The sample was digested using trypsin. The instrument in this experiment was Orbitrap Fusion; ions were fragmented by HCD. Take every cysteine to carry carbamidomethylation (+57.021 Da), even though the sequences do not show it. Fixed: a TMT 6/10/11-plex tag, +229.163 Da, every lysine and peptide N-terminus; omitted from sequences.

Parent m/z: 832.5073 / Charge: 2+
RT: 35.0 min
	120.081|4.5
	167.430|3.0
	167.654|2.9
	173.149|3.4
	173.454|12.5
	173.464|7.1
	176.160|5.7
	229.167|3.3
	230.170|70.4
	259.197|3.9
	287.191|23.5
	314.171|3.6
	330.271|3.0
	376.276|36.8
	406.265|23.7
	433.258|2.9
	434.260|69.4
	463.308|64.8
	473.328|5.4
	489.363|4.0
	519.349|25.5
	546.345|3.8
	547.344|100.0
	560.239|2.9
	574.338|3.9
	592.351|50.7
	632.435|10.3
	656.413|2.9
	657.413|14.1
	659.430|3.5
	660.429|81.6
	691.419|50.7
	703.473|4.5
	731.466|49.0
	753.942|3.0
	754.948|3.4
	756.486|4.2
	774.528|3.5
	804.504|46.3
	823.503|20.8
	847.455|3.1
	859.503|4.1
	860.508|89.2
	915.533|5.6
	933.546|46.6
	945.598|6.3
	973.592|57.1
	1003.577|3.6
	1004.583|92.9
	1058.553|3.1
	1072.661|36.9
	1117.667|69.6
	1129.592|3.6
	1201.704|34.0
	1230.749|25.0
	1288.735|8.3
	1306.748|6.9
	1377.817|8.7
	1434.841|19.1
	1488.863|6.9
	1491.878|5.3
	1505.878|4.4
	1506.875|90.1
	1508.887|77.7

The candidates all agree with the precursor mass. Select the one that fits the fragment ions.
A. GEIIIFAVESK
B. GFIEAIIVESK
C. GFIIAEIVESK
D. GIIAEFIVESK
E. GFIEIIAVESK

Choice C (GFIIAEIVESK).

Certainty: 99%
Peak labels:
  120.081 imm F
  230.170 whole tag
  259.197 a1
  287.191 b1
  314.171 internal IAE
  376.276 y1
  406.265 a2
  434.260 b2
  463.308 y2
  519.349 a3
  547.344 b3
  574.338 y3-H2O
  592.351 y3
  632.435 a4
  660.429 b4
  691.419 y4
  703.473 a5
  731.466 b5
  804.504 y5
  823.503 precursor-H2O²⁺
  860.508 b6
  915.533 y6-H2O
  933.546 y6
  945.598 a7
  973.592 b7
  1004.583 y7
  1072.661 b8
  1117.667 y8
  1201.704 b9
  1230.749 y9
  1288.735 b10
  1377.817 y10